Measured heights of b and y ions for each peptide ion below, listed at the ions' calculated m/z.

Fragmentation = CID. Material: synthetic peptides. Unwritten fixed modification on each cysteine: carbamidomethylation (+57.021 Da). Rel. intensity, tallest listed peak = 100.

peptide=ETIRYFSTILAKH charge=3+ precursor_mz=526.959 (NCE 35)
156.08 20 y1+
231.10 2 b2+
234.65 9 y4++
284.17 8 y2+
291.19 11 y5++
332.18 2 b5++
341.72 20 y6++
344.18 1 b3+
355.21 23 y3+
385.23 14 y7++
405.71 5 b6++
449.23 9 b7++
458.77 6 y8++
468.29 100 y4+
499.75 45 b8++
500.28 10 b4+
540.30 3 y9++
556.29 9 b9++
581.38 26 y5+
612.83 5 b10++
618.35 7 y10++
648.35 5 b11++
663.35 5 b5+
674.89 20 y11++
682.42 21 y6+
712.40 15 b12++
725.41 3 y12++
769.46 18 y7+
810.41 9 b6+
897.45 9 b7+
998.49 18 b8+
1111.58 9 b9+
1224.66 2 b10+
1295.70 7 b11+

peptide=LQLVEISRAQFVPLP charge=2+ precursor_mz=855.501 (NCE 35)
326.21 25 y3+
425.28 13 y4+
572.34 4 y5+
628.85 1 y11++
643.37 7 b11++
692.90 35 b12++
696.43 1 b6+
700.40 3 y6+
741.43 24 b13++
771.44 2 y7+
783.46 5 b7+
797.97 69 b14++
798.96 3 y14++
927.54 2 y8+
939.56 5 b8+
1010.60 7 b9+
1014.57 3 y9+
1127.66 1 y10+
1138.66 12 b10+
1256.70 2 y11+
1285.73 28 b11+
1384.79 100 b12+

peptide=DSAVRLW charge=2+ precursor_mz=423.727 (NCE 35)
203.07 37 b2+
205.10 41 y1+
274.10 20 b3+
318.18 20 y2+
321.68 2 b6++
322.70 14 y5++
366.21 16 y6++
373.17 35 b4+
474.28 71 y3+
529.27 16 b5+
573.35 100 y4+
642.36 39 b6+
644.39 94 y5+

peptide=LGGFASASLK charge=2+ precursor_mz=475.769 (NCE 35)
147.11 5 y1+
171.11 20 b2+
228.13 10 b3+
260.20 4 y2+
288.67 1 y6++
347.23 51 y3+
362.21 2 y7++
375.20 19 b4+
390.72 11 y8++
418.27 21 y4+
419.23 8 y9++
446.24 14 b5+
505.30 39 y5+
533.27 2 b6+
576.34 100 y6+
604.31 2 b7+
691.34 2 b8+
723.40 18 y7+
780.43 88 y8+
804.43 15 b9+
837.45 66 y9+

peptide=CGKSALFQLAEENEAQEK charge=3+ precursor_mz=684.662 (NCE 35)
217.10 2 b4++
252.62 5 b5++
276.16 21 y2+
302.65 3 y5++
346.15 8 b3+
359.67 5 y6++
382.69 6 b7++
404.21 26 y3+
424.19 10 y7++
446.72 30 b8++
475.25 27 y4+
488.71 8 y8++
503.26 69 b9++
504.22 12 b5+
524.23 21 y9++
538.78 87 b10++
580.78 11 y10++
603.30 57 b11++
604.29 35 y5+
617.31 12 b6+
644.80 11 y11++
667.82 100 b12++
718.34 44 y6+
724.85 8 b13++
764.38 13 b7+
774.88 2 y13++
789.37 26 b14++
810.40 5 y14++
824.89 55 b15++
847.38 31 y7+
853.92 5 y15++
888.91 74 b16++
892.43 18 b8+
917.96 3 y16++
946.47 3 y17++
953.44 24 b17++
976.42 52 y8+
1005.52 12 b9+
1047.46 32 y9+
1076.56 7 b10+
1160.54 9 y10+

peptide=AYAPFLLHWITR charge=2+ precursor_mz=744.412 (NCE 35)
235.11 2 b2+
276.17 2 y2+
306.14 2 b3+
389.25 3 y3+
543.32 4 y8++
550.27 1 b5+
575.33 14 y4+
591.84 100 y9++
606.83 3 b10++
627.36 46 y10++
657.36 2 b11++
663.35 5 b6+
708.89 8 y11++
712.39 26 y5+
776.43 5 b7+
825.47 18 y6+
913.49 8 b8+
938.56 9 y7+
1085.63 3 y8+
1099.57 3 b9+
1182.68 19 y9+
1212.66 3 b10+
1253.72 4 y10+
1313.70 2 b11+

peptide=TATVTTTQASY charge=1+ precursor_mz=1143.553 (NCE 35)
468.21 13 y4+
474.26 8 b5+
569.26 17 y5+
575.30 9 b6+
670.30 47 y6+
676.35 13 b7+
804.41 49 b8+
870.42 13 y8+
875.45 100 b9+
962.48 60 b10+

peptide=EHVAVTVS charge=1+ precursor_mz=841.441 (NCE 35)
267.11 2 b2+
366.18 9 b3+
437.21 12 b4+
476.27 2 y5+
536.28 48 b5+
575.34 2 y6+
637.33 34 b6+
712.40 2 y7+
736.40 100 b7+

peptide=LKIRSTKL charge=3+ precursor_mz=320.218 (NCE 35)
132.10 2 y1+
242.19 5 b2+
299.71 1 b5++
302.69 3 y5++
350.23 2 b6++
359.23 73 y6++
414.28 11 b7++
423.28 100 y7++
604.38 2 y5+

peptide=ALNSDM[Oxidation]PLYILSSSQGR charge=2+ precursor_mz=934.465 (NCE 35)
299.17 2 b3+
360.20 3 y3+
386.20 1 b4+
447.23 12 y4+
501.23 4 b5+
534.26 21 y5+
621.30 68 y6+
648.27 14 b6+
684.35 3 y12++
734.38 81 y7+
785.38 4 y14++
842.40 23 y15++
847.46 77 y8+
858.40 11 b8+
898.95 2 y16++
1010.53 46 y9+
1021.47 24 b9+
1123.61 4 y10+
1134.55 27 b10+
1220.66 100 y11+
1247.63 26 b11+
1334.67 7 b12+
1367.70 20 y12+
1421.70 3 b13+
1482.73 6 y13+
1508.73 2 b14+
1569.76 7 y14+
1636.79 2 b15+

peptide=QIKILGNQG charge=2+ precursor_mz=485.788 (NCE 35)
204.10 25 y2+
242.15 18 b2+
298.71 7 b5++
318.14 12 y3+
327.22 2 b6++
365.22 18 y7++
370.24 4 b3+
375.16 98 y4+
384.24 27 b7++
421.76 11 y8++
448.27 100 b8++
596.41 38 b5+
601.33 14 y6+
653.43 7 b6+
729.43 50 y7+
767.48 18 b7+
842.51 2 y8+

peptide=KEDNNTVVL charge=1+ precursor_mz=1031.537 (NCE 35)
373.17 2 b3+
487.21 3 b4+
601.26 5 b5+
702.31 7 b6+
801.37 65 b7+
900.44 100 b8+

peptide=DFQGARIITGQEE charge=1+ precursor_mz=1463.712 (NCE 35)
448.18 4 b4+
519.22 8 b5+
675.32 10 b6+
676.31 18 y6+
788.40 6 b7+
789.40 12 y7+
901.49 8 b8+
945.50 12 y8+
1016.54 9 y9+
1059.56 12 b10+
1073.56 23 y10+
1187.62 7 b11+
1201.62 19 y11+
1316.66 32 b12+
1348.69 100 y12+